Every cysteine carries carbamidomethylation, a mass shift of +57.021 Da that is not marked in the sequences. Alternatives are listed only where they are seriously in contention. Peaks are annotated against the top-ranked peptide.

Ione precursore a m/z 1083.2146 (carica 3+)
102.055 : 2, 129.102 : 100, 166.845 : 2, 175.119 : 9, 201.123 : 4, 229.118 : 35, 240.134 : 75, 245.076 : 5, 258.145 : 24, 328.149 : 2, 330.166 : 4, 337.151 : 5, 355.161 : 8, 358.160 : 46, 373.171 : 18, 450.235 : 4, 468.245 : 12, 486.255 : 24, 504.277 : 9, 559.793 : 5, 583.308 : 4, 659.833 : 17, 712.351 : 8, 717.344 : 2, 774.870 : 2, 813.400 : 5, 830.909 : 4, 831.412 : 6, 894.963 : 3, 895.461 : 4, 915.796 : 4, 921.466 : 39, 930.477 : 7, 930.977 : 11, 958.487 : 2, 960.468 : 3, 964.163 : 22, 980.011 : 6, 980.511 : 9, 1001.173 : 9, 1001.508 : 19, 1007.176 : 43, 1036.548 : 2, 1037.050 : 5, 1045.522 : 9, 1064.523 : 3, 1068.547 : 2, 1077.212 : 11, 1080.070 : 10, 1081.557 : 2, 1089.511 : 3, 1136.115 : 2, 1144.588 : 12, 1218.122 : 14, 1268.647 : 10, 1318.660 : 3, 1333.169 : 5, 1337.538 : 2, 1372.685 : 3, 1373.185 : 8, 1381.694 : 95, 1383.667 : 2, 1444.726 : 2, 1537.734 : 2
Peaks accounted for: y1 = 175.119, y4 = 504.277, y9²⁺ = 559.793, y11 = 1318.660, y11²⁺ = 659.833, y12²⁺ = 717.344, y14²⁺ = 830.909, y15²⁺ = 894.963, y16²⁺ = 930.477, y17²⁺ = 980.011, y18²⁺ = 1036.548, y19²⁺ = 1080.070, y20²⁺ = 1144.588, y21²⁺ = 1218.122, y22²⁺ = 1268.647, y23²⁺ = 1333.169, y24²⁺ = 1381.694, y25³⁺ = 964.163, y26³⁺ = 1007.176, y27³⁺ = 1045.522, b2 = 229.118, b3 = 358.160, b4 = 486.255, b5 = 583.308, b6 = 712.351, b7 = 813.400, b8 = 960.468, b9 = 1089.511, b24²⁺ = 1372.685, y16-H2O²⁺ = 921.466, y24-NH3²⁺ = 1373.185, b4-H2O = 468.245, a2 = 201.123, a3 = 330.166, p-H2O³⁺ = 1077.212, EK-H2O internal = 240.134, DE internal = 245.076, EK internal = 258.145, PET internal = 328.149, DEK-H2O internal = 355.161, DEK internal = 373.171, imm. E = 102.055, y14²⁺ iso1 = 831.412, y15²⁺ iso1 = 895.461, y16²⁺ iso1 = 930.977, y17²⁺ iso1 = 980.511, y18²⁺ iso1 = 1037.050
First choice: IDEKPETFESLVAKLNDAERELSEISER (confidence 99%)
Modifications: none
Elemental formula: C139H227N37O52
Calculated mass: 3246.6256 Da
Backbone bonds with an ion: 19 of 27
Protein match: Kanadaptin (SLC4A1AP, Q9BWU0)
Protein's organism: Homo sapiens
Observed mass: 3246.622 Da

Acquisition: Sample source (organism): Homo sapiens. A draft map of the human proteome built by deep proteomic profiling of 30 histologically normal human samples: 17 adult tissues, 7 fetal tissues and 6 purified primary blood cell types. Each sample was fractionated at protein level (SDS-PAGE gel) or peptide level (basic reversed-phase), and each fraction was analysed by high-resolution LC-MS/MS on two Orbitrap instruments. Sample details: clinical group: histologically normal; time: fetal; material: ovary; extract: basic reversed-phase peptide fractionation; method: basic reversed-phase fractionation, LTQ Orbitrap Velos; fraction: 22. Protease: trypsin. MS/MS fragmentation: HCD.